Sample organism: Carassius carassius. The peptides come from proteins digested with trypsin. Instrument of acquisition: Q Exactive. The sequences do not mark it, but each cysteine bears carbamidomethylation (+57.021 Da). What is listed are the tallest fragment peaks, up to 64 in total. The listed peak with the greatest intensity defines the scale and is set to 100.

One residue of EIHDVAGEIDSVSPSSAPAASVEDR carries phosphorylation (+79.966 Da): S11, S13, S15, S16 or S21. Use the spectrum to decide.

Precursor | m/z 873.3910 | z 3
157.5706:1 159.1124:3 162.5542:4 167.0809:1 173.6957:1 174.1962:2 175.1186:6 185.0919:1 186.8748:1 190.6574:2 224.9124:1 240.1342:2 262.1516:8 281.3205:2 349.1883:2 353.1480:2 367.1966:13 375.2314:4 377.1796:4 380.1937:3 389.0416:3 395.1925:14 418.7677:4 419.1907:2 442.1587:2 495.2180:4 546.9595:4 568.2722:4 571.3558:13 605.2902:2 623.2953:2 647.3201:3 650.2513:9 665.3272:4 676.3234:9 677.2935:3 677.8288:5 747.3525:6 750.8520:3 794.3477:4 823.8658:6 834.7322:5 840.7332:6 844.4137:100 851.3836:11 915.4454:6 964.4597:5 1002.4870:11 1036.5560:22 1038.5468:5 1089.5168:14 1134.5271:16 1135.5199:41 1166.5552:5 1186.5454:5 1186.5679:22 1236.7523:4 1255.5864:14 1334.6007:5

The site is S13: EIHDVAGEIDSVS(ph)PSSAPAASVEDR. A modification at S13 accounts for y(13)++ at 677.2935 and b(11) at 1166.5552, whereas one at S11 does not. The signal assigned to y(11) at 1089.5168 and y(12) at 1186.5679 is compatible with S13 and not with S15. Putting the modification on S13 matches y(10) at 1002.4870, y(11) at 1089.5168 and y(12) at 1186.5679; putting it on S16 does not.

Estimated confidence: 95%
Fragment ions: 175.12 [y(1) +R]; 419.19 [y(3) +ED]; 605.29 [y(5) +SV]; 676.32 [y(6) +A]; 747.35 [y(7) +A]; 844.41 [y(8) +P]; 915.45 [y(9) +A]; 1002.49 [y(10) +S]; 1089.52 [y(11) +S]; 1186.57 [y(12) +P]; 677.29 [y(13)++ +S(ph)]; 380.19 [b(3) +EIH]; 495.22 [b(4) +D]; 665.33 [b(6) +VA]; 851.38 [b(8) +GE]; 964.46 [b(9) +I]; 1166.56 [b(11) +DS]; 1255.59 [y(13)-H3PO4]; 677.83 [y(14)-H3PO4++]; 647.32 [b(6)-H2O]; 1334.60 [b(13)-H3PO4]; 840.73 [prec-H3PO4+++]; 167.08 [int PS-H2O]; 185.09 [int PS]; 240.13 [int APA]